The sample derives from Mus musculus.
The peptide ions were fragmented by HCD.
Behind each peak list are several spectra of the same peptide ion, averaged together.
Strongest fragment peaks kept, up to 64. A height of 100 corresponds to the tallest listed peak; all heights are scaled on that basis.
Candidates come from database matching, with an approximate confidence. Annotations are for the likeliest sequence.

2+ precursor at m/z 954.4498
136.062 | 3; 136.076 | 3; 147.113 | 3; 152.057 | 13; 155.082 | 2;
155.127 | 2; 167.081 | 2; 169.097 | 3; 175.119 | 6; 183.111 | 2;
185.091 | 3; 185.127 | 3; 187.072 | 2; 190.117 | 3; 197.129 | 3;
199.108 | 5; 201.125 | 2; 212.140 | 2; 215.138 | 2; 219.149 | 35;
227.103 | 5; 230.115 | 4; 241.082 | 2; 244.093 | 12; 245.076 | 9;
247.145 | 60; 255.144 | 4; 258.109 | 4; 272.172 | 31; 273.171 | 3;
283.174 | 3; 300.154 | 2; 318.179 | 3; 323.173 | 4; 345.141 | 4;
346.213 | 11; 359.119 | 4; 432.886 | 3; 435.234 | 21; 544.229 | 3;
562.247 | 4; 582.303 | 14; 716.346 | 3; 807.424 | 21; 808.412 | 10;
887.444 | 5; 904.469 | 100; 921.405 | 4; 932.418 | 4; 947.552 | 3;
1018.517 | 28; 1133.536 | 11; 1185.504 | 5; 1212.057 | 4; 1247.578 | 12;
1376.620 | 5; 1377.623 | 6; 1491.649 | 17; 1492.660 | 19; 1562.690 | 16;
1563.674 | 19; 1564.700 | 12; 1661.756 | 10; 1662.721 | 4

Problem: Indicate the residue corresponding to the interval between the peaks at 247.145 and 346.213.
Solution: Here the gap is 99.068, a match for valine (V) with its residue mass of 99.068.

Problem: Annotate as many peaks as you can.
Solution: y1 +R 175.119; y2 +P 272.172; y3 +Y 435.234; y4 +F 582.303; y7 +PPQ 904.469; y8 +N 1018.517; y9 +D 1133.536; y10 +N 1247.578; y11 +E 1376.620; y12 +D 1491.649; y13 +A 1562.690; y14 +V 1661.756; b2 +VF 247.145; b3 +V 346.213; y2-NH3 255.144; y7-NH3 887.444; a2 219.149; int(AD) 187.072; int(EN) 244.093; int(DE) 245.076; int(FVA) 318.179; int(PPQ) 323.173; int(DEN) 359.119; imm. Y 136.076; y2 isotope 273.171; y11 isotope 1377.623; y12 isotope 1492.660; y13 isotope 1563.674; y13 2nd isotope 1564.700

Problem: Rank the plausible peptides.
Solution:
1. VFVADENDNPPQFYPR (prob. 99%)

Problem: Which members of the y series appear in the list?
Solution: y1, y2, y3, y4, y7, y8, y9, y10, y11, y12, y13 and y14.

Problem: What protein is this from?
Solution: Protocadherin-16 (Dchs1, E9PVD3), residues 667 to 682.

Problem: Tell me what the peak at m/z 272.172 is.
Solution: Identity of m/z 272.172: y2 - the last 2 residues (PR), charge 1+.